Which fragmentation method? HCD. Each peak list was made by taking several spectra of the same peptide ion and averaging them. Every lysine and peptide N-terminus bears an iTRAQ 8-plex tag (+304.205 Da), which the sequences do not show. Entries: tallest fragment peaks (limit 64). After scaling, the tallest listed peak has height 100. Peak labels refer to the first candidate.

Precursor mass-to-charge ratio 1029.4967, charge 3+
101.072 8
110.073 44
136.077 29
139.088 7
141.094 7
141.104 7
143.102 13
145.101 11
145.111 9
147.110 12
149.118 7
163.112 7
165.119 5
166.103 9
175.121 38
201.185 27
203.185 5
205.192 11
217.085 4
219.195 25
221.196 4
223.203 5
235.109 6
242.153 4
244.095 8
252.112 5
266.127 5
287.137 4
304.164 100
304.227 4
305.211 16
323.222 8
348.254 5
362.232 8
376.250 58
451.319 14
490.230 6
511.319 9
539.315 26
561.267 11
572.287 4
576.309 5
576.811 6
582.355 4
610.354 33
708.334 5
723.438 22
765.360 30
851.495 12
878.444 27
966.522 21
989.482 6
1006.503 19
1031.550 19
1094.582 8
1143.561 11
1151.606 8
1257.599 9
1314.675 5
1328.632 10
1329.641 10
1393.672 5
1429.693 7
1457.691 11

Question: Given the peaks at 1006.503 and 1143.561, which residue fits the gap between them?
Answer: The spacing comes out at 137.058. That corresponds to histidine (H), residue mass 137.059.

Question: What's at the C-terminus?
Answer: R = arginine.

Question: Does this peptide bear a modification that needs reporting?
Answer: No, none.

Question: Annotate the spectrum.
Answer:
y1 +R 175.12
y2 +E 304.16
y4 +AD 490.23
y5 +A 561.27
y6 +F 708.33
y7 +G 765.36
y8 +L 878.44
y9 +Q 1006.50
y10 +H 1143.56
y10^2+ 572.29
y11 +N 1257.60
y12 +A 1328.63
y13 +E 1457.69
b1 +A 376.25
b2 +Y 539.32
b3 +A 610.35
b4 +L 723.44
b5 +Q 851.50
b6 +D 966.52
b7 +Q 1094.58
b8 +G 1151.61
b9 +Y 1314.68
b10 +D 1429.69
y2-NH3 287.14
y9-NH3 989.48
a1 348.25
a2 511.32
a3 582.36
int(DT) 217.09
int(YA) 235.11
int(LQ) 242.15
int(QD) 244.10
int(NH) 252.11
int(HQ) 266.13
imm Q 101.07
imm H 110.07
imm Y 136.08
tag ion 305.21
y12 isotope 1329.64

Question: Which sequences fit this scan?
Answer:
  AYALQDQGYDTVEANHQLGFAADER, probability 99%

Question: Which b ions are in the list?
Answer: b1, b2, b3, b4, b5, b6, b7, b8, b9 and b10.